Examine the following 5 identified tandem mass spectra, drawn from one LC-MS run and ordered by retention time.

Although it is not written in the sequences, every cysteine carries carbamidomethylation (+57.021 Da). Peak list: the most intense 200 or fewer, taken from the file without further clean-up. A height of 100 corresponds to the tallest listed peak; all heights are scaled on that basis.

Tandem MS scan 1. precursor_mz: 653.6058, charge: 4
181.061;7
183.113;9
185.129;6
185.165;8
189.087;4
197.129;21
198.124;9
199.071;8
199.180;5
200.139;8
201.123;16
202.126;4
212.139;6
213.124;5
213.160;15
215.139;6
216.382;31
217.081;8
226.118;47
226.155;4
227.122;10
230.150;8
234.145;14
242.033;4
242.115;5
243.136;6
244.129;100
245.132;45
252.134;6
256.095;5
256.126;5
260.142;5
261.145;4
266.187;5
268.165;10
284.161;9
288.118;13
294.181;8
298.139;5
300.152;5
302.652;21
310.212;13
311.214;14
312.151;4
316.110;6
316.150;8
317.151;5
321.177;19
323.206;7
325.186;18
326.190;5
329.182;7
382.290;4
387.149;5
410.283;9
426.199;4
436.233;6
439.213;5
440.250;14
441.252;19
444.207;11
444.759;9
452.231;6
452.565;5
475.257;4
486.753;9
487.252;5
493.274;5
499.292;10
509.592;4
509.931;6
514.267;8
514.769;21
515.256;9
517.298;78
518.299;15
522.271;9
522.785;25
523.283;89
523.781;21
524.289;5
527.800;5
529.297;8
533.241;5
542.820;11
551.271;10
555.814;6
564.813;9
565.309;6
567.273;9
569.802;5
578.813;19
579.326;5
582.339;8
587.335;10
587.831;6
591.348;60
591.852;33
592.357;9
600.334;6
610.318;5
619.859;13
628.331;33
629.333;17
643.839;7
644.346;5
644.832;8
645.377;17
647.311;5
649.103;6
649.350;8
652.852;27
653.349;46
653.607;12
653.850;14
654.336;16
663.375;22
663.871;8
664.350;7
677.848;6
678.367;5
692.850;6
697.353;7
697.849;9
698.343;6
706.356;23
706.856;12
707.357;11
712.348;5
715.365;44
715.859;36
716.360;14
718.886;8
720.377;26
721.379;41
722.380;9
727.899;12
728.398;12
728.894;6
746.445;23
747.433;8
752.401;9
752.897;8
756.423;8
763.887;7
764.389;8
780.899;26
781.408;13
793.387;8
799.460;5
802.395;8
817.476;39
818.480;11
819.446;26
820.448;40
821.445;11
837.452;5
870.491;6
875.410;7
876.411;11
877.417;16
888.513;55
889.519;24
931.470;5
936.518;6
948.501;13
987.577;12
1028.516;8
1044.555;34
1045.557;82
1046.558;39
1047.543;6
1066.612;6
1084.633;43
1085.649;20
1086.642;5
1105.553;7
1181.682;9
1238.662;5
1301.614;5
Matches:
1. KAEDALKTDALESGPPVAATKPVSSK isolated at M+1 (99%)
Calculated monoisotopic mass: 2609.3912 Da; Bond coverage: 19 of 25; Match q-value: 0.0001
Assigned peaks:
| m/z | ion |
|---|---|
| 234.15 | y2 |
| 321.18 | y3 |
| 517.30 | y5 |
| 746.45 | y7 |
| 817.48 | y8 |
| 888.51 | y9 |
| 444.76 | y9(2+) |
| 987.58 | y10 |
| 1084.63 | y11 |
| 542.82 | y11(2+) |
| 1181.68 | y12 |
| 591.35 | y12(2+) |
| 619.86 | y13(2+) |
| 663.38 | y14(2+) |
| 727.90 | y15(2+) |
| 200.14 | b2 |
| 329.18 | b3 |
| 444.21 | b4 |
| 628.33 | b6 |
| 756.42 | b7 |
| 486.75 | b9(2+) |
| 522.27 | b10(2+) |
| 578.81 | b11(2+) |
| 715.37 | b14(2+) |
| 763.89 | b15(2+) |
| 509.59 | b15(3+) |
| 499.29 | y5-H2O |
| 799.46 | y8-H2O |
| 1066.61 | y11-H2O |
| 582.34 | y12-H2O(2+) |
| 718.89 | y15-H2O(2+) |
| 183.11 | b2-NH3 |
| 312.15 | b3-NH3 |
| 426.20 | b4-H2O |
| 610.32 | b6-H2O |
| 569.80 | b11-H2O(2+) |
| 677.85 | b13-H2O(2+) |
| 706.36 | b14-H2O(2+) |
| 600.33 | a6 |
| 649.10 | parent-NH3(4+) |
| 226.12 | internal AAT-H2O |
| 242.12 | internal SGP |
| 244.13 | internal AAT |
| 252.13 | internal GPP |
| 268.17 | internal PVA |
| 284.16 | internal PVS |
| 288.12 | internal TDA |
| 294.18 | internal PPV |
| 387.15 | internal AEDA |
| 440.25 | internal PVAAT |
| 227.12 | internal AAT-H2O M+1 |
| 487.25 | b9(2+) M+1 |
| 518.30 | y5 M+1 |
| 591.85 | y12(2+) M+1 |
| 592.36 | y12(2+) M+2 |
| 629.33 | b6 M+1 |
| 649.35 | parent-NH3(4+) M+1 |
| 663.87 | y14(2+) M+1 |
| 706.86 | b14-H2O(2+) M+1 |
| 707.36 | b14-H2O(2+) M+2 |
| 728.40 | y15(2+) M+1 |
| 728.89 | y15(2+) M+2 |
| 764.39 | b15(2+) M+1 |
| 818.48 | y8 M+1 |
| 889.52 | y9 M+1 |

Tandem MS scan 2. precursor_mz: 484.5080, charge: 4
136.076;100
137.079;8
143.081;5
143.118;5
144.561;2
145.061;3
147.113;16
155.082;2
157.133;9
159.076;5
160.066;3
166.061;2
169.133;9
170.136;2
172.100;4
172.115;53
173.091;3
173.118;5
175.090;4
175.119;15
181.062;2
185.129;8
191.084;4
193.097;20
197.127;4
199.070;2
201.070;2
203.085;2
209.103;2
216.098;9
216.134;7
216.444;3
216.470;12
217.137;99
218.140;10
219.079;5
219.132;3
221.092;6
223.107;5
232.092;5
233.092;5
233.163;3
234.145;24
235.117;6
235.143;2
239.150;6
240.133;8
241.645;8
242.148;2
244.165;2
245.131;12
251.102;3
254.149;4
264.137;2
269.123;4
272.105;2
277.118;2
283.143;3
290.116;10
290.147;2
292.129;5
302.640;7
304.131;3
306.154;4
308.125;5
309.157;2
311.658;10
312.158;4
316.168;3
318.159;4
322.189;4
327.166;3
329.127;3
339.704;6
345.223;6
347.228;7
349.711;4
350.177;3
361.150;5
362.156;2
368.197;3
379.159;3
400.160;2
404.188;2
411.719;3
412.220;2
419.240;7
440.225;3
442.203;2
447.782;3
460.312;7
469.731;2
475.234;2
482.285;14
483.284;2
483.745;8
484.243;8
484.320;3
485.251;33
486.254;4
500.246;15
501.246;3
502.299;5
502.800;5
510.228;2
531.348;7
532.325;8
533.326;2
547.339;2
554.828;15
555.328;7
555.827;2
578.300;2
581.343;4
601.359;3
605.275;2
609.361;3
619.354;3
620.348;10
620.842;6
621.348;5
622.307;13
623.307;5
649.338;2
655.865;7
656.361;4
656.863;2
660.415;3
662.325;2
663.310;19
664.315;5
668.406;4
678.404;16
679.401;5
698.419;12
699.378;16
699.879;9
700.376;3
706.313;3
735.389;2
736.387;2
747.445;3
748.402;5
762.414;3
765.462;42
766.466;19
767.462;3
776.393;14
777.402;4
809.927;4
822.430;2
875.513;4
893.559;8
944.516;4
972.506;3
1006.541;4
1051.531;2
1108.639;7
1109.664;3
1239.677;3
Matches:
1. MIAGYSAMSQKPHALLSK isolated at M+2 (99%)
Calculated monoisotopic mass: 1931.9961 Da; Bond coverage: 14 of 17; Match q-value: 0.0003
Assigned peaks:
| m/z | ion |
|---|---|
| 147.11 | y1 |
| 234.15 | y2 |
| 347.23 | y3 |
| 460.31 | y4 |
| 531.35 | y5 |
| 668.41 | y6 |
| 765.46 | y7 |
| 893.56 | y8 |
| 1108.64 | y10 |
| 554.83 | y10(2+) |
| 1239.68 | y11 |
| 620.35 | y11(2+) |
| 655.87 | y12(2+) |
| 699.38 | y13(2+) |
| 245.13 | b2 |
| 316.17 | b3 |
| 216.13 | y2-H2O |
| 747.45 | y7-H2O |
| 502.30 | y9-H2O(2+) |
| 605.28 | b6-H2O |
| 217.14 | a2 |
| 157.13 | internal IA-CO |
| 159.08 | internal SA |
| 175.09 | internal AM-CO |
| 185.13 | internal IA |
| 191.08 | internal MS-CO |
| 193.10 | internal GY-CO |
| 201.07 | internal MS-H2O |
| 203.09 | internal AM |
| 209.10 | internal HA |
| 216.10 | internal SQ |
| 219.08 | internal MS |
| 221.09 | internal GY |
| 223.11 | internal YS-CO |
| 233.09 | internal YS-H2O |
| 235.12 | internal PH |
| 242.15 | internal IAG |
| 251.10 | internal YS |
| 272.11 | internal SAM-H2O |
| 290.12 | internal SAM |
| 292.13 | internal AGY |
| 306.15 | internal PHA |
| 308.13 | internal GYS |
| 322.19 | internal HAL |
| 379.16 | internal AGYS |
| 419.24 | internal PHAL |
| 475.23 | internal MSQK |
| 532.33 | internal PHALL |
| 619.35 | internal PHALLS |
| 136.08 | Y immonium |
| 137.08 | Y immonium M+1 |
| 218.14 | a2 M+1 |
| 502.80 | y9-H2O(2+) M+1 |
| 533.33 | internal PHALL M+1 |
| 555.33 | y10(2+) M+1 |
| 555.83 | y10(2+) M+2 |
| 656.36 | y12(2+) M+1 |
| 656.86 | y12(2+) M+2 |
| 699.88 | y13(2+) M+1 |
| 700.38 | y13(2+) M+2 |
| 766.47 | y7 M+1 |

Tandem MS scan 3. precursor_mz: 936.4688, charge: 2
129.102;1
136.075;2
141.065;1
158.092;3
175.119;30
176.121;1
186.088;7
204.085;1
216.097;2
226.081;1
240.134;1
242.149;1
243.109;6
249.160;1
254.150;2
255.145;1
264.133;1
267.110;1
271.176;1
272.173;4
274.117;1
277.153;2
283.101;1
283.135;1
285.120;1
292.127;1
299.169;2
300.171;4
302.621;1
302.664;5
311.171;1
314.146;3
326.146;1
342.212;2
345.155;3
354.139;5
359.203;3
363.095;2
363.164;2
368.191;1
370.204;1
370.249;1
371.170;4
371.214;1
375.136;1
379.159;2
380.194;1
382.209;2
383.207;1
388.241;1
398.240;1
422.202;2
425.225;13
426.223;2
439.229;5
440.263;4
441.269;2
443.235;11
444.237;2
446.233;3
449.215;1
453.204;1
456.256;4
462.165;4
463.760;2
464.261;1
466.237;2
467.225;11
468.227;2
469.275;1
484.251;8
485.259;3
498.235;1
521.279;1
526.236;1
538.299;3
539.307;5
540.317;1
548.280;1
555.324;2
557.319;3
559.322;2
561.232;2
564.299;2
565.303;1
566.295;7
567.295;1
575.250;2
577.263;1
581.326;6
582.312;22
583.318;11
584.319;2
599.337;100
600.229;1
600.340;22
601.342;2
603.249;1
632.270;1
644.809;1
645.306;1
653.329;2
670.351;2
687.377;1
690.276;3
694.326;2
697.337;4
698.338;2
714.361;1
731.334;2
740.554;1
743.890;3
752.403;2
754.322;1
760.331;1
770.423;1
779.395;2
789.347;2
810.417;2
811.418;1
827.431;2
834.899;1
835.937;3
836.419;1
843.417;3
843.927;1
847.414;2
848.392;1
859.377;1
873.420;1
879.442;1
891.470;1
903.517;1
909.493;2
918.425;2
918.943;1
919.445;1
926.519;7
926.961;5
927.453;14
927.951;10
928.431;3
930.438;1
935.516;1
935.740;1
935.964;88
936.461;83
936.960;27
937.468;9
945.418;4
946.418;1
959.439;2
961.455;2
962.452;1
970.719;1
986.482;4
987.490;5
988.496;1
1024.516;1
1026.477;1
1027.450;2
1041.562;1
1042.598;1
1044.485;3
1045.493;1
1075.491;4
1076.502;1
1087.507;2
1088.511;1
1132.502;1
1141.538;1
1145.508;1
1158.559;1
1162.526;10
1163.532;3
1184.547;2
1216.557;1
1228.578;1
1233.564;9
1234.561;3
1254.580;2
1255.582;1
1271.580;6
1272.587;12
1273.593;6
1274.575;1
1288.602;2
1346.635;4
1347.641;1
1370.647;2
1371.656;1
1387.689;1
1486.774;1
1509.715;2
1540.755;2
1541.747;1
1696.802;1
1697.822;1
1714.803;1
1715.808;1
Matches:
1. NAGAGLVSCDVIDPNGRR isolated at M+1 (99%)
Calculated monoisotopic mass: 1869.9115 Da; Bond coverage: 14 of 17; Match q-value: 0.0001
Assigned peaks:
| m/z | ion |
|---|---|
| 175.12 | y1 |
| 388.24 | y3 |
| 599.34 | y5 |
| 714.36 | y6 |
| 926.52 | y8 |
| 521.28 | y9(2+) |
| 1288.60 | y11 |
| 644.81 | y11(2+) |
| 1387.69 | y12 |
| 779.40 | y14(2+) |
| 843.42 | y16(2+) |
| 186.09 | b2 |
| 243.11 | b3 |
| 314.15 | b4 |
| 371.17 | b5 |
| 484.25 | b6 |
| 670.35 | b8 |
| 945.42 | b10 |
| 1044.49 | b11 |
| 1272.59 | b13 |
| 1696.80 | b17 |
| 371.21 | y3-NH3 |
| 582.31 | y5-NH3 |
| 697.34 | y6-NH3 |
| 810.42 | y7-NH3 |
| 909.49 | y8-NH3 |
| 1024.52 | y9-NH3 |
| 1184.55 | y10-NH3 |
| 1271.58 | y11-NH3 |
| 1370.65 | y12-NH3 |
| 1540.76 | y14-NH3 |
| 834.90 | y16-NH3(2+) |
| 226.08 | b3-NH3 |
| 354.14 | b5-NH3 |
| 466.24 | b6-H2O |
| 467.23 | b6-NH3 |
| 566.30 | b7-NH3 |
| 653.33 | b8-NH3 |
| 1026.48 | b11-H2O |
| 1027.45 | b11-NH3 |
| 1254.58 | b13-H2O |
| 158.09 | a2 |
| 456.26 | a6 |
| 926.96 | parent-H2O(2+) |
| 927.45 | parent-NH3(2+) |
| 935.96 | parent(2+) |
| 242.15 | internal AGL |
| 299.17 | internal GAGL |
| 363.10 | internal SCD |
| 375.14 | internal CDV |
| 425.23 | internal PNGR |
| 462.17 | internal VSCD |
| 176.12 | y1 M+1 |
| 468.23 | b6-NH3 M+1 |
| 485.26 | b6 M+1 |
| 567.30 | b7-NH3 M+1 |
| 583.32 | y5-NH3 M+1 |
| 584.32 | y5-NH3 M+2 |
| 600.34 | y5 M+1 |
| 601.34 | y5 M+2 |
| 645.31 | y11(2+) M+1 |
| 698.34 | y6-NH3 M+1 |
| 811.42 | y7-NH3 M+1 |
| 927.95 | parent-NH3(2+) M+1 |
| 936.46 | parent(2+) M+1 |
| 936.96 | parent(2+) M+2 |
| 937.47 | parent(2+) M+3 |
| 946.42 | b10 M+1 |
| 1045.49 | b11 M+1 |
| 1255.58 | b13-H2O M+1 |
| 1273.59 | b13 M+1 |
| 1371.66 | y12-NH3 M+1 |
| 1541.75 | y14-NH3 M+1 |

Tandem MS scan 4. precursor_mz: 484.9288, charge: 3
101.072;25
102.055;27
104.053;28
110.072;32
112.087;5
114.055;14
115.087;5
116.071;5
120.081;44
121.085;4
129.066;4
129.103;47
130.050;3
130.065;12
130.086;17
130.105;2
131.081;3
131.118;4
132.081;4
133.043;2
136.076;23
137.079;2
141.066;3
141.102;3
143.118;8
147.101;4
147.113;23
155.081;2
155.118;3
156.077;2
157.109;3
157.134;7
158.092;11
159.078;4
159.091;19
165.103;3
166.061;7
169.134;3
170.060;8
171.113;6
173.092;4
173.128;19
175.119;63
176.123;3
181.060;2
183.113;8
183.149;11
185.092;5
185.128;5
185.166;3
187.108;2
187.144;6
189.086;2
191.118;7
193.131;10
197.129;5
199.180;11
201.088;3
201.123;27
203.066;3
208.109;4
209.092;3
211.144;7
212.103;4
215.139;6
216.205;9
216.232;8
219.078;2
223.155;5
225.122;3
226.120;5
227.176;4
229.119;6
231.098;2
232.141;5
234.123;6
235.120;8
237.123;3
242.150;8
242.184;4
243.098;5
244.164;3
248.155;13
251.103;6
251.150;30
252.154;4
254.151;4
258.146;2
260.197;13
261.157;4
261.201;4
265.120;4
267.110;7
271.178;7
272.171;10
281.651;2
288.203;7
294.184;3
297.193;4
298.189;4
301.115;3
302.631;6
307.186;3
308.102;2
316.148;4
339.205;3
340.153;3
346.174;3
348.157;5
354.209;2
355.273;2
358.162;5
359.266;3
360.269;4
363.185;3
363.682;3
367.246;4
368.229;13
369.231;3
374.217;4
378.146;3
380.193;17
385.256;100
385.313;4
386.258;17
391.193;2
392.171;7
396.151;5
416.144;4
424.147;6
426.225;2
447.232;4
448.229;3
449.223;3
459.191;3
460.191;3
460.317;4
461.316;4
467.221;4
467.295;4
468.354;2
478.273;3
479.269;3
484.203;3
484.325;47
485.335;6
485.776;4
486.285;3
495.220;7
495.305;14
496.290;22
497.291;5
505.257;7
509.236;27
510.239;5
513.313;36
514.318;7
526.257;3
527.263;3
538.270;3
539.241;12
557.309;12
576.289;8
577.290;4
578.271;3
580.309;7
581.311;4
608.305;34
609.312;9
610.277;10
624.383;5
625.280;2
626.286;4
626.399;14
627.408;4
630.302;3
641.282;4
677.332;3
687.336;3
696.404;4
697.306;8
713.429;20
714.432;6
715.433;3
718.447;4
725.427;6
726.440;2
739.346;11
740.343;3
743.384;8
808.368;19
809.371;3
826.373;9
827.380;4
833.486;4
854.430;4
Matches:
1. LHEEVMSLQPLR isolated at M+1 (99%)
Calculated monoisotopic mass: 1450.7602 Da; Bond coverage: 10 of 11; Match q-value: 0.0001
Assigned peaks:
| m/z | ion |
|---|---|
| 175.12 | y1 |
| 288.20 | y2 |
| 385.26 | y3 |
| 193.13 | y3(2+) |
| 513.31 | y4 |
| 626.40 | y5 |
| 713.43 | y6 |
| 251.15 | b2 |
| 380.19 | b3 |
| 509.24 | b4 |
| 608.31 | b5 |
| 739.35 | b6 |
| 826.37 | b7 |
| 157.11 | y1-H2O |
| 158.09 | y1-NH3 |
| 271.18 | y2-NH3 |
| 367.25 | y3-H2O |
| 368.23 | y3-NH3 |
| 495.31 | y4-H2O |
| 496.29 | y4-NH3 |
| 696.40 | y6-NH3 |
| 808.37 | b7-H2O |
| 223.16 | a2 |
| 580.31 | a5 |
| 173.13 | internal SL-CO |
| 183.11 | internal SL-H2O |
| 183.15 | internal PL-CO |
| 201.12 | internal SL |
| 211.14 | internal PL |
| 219.08 | internal MS |
| 226.12 | internal QP |
| 229.12 | internal EV |
| 242.15 | internal LQ |
| 267.11 | internal HE |
| 339.21 | internal LQP |
| 340.15 | internal EEV-H2O |
| 358.16 | internal EEV |
| 396.15 | internal HEE |
| 495.22 | internal HEEV |
| 101.07 | Q immonium |
| 102.06 | E immonium |
| 104.05 | M immonium |
| 110.07 | H immonium |
| 112.09 | R-NH3 immonium |
| 176.12 | y1 M+1 |
| 252.15 | b2 M+1 |
| 369.23 | y3-NH3 M+1 |
| 386.26 | y3 M+1 |
| 497.29 | y4-NH3 M+1 |
| 510.24 | b4 M+1 |
| 514.32 | y4 M+1 |
| 581.31 | a5 M+1 |
| 609.31 | b5 M+1 |
| 714.43 | y6 M+1 |
| 715.43 | y6 M+2 |
| 740.34 | b6 M+1 |
| 809.37 | b7-H2O M+1 |
| 827.38 | b7 M+1 |

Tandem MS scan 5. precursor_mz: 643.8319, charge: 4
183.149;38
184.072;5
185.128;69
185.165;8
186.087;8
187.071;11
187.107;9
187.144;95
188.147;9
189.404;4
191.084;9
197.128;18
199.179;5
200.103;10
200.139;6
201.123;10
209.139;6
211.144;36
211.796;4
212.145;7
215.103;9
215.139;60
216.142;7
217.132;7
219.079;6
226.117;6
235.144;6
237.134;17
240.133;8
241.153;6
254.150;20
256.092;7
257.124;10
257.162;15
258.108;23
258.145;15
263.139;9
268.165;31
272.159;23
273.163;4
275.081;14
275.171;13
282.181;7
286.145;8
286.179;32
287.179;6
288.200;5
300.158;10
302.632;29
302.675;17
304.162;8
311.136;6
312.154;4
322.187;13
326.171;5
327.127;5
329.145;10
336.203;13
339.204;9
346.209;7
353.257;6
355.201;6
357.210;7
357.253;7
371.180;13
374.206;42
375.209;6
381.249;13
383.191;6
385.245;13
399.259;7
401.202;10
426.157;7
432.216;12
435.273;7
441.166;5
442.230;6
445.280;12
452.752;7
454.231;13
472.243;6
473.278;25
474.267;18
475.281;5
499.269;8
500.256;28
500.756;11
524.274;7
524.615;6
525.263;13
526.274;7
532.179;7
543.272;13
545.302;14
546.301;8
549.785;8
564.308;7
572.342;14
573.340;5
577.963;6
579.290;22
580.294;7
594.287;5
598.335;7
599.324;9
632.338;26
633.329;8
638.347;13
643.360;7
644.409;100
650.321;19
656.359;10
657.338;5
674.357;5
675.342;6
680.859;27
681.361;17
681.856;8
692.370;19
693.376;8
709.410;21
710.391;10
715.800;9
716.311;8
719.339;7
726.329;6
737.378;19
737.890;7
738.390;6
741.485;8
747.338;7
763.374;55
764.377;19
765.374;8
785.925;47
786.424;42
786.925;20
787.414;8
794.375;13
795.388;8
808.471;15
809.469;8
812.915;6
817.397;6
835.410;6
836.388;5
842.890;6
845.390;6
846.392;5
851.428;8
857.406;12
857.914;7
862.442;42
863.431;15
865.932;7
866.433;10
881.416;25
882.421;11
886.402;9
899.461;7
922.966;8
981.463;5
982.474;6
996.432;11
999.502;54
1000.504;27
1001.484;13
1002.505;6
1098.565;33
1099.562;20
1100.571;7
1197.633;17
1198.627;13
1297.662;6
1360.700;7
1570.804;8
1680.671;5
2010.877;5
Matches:
1. AITLADAANCPLYVVHVMSAGAAQK isolated at M+1 (99%)
Calculated monoisotopic mass: 2570.2985 Da; Bond coverage: 18 of 24; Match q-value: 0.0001
Assigned peaks:
| m/z | ion |
|---|---|
| 275.17 | y2 |
| 346.21 | y3 |
| 474.27 | y5 |
| 545.30 | y6 |
| 632.34 | y7 |
| 763.37 | y8 |
| 862.44 | y9 |
| 999.50 | y10 |
| 500.26 | y10(2+) |
| 1098.57 | y11 |
| 549.79 | y11(2+) |
| 1197.63 | y12 |
| 599.32 | y12(2+) |
| 1360.70 | y13 |
| 680.86 | y13(2+) |
| 454.23 | y13(3+) |
| 785.93 | y15(2+) |
| 524.27 | y15(3+) |
| 865.93 | y16(2+) |
| 922.97 | y17(2+) |
| 185.13 | b2 |
| 286.18 | b3 |
| 399.26 | b4 |
| 656.36 | b7 |
| 1001.48 | b10 |
| 257.16 | y2-H2O |
| 258.15 | y2-NH3 |
| 982.47 | y10-NH3 |
| 268.17 | b3-H2O |
| 381.25 | b4-H2O |
| 638.35 | b7-H2O |
| 200.10 | internal AGA |
| 257.12 | internal AAN |
| 258.11 | internal ADA |
| 300.16 | internal LAD |
| 329.15 | internal ADAA |
| 336.20 | internal VVH |
| 374.21 | internal PLY |
| 401.20 | internal TLAD |
| 435.27 | internal VVHV |
| 473.28 | internal PLYV |
| 499.27 | internal YVVH |
| 572.34 | internal PLYVV |
| 287.18 | b3 M+1 |
| 375.21 | internal PLY M+1 |
| 500.76 | y10(2+) M+1 |
| 546.30 | y6 M+1 |
| 573.34 | internal PLYVV M+1 |
| 681.36 | y13(2+) M+1 |
| 764.38 | y8 M+1 |
| 765.37 | y8 M+2 |
| 786.42 | y15(2+) M+1 |
| 786.93 | y15(2+) M+2 |
| 866.43 | y16(2+) M+1 |
| 1000.50 | y10 M+1 |
| 1099.56 | y11 M+1 |
| 1100.57 | y11 M+2 |
| 1198.63 | y12 M+1 |

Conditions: This sample is of Echinococcus multilocularis origin. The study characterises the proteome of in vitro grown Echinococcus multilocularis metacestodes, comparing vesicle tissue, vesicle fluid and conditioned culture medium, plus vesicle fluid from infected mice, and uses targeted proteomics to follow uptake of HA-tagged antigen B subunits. Sample details: material: metacestode vesicle tissue; method: nanoLC C18, Q Exactive, data-dependent label-free. For digestion, trypsin was used. The spectra were recorded with HCD fragmentation.